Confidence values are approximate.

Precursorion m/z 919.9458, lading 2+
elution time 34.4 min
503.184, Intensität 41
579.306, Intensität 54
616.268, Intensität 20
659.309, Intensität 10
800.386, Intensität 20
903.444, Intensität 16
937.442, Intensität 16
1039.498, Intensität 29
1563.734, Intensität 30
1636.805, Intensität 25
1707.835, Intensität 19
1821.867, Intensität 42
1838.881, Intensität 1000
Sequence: MAGNELAIHWHGVFQ(deam)K
Certainty: firm, 98%
PTMs: deamidation on Q15
Calculated monoisotopic mass: 1837.8934 Da
Intensity explained: 96%
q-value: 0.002
Fragment matches: {"b_5": 503.184, "y_5": 579.306, "b_6": 616.268, "b_12++": 659.309, "b_8": 800.386, "b_9": 937.442, "y_8": 1039.498, "b_14": 1563.734, "y_14": 1636.805, "y_15": 1707.835, "precursor": 1838.881}

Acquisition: Source species: Neocapritermes taracua. The sample: material: purified blue laccase BP76 protein; extract: LysC and trypsin digest. Protease for the digest: trypsin. Spectra from timsTOF SCP.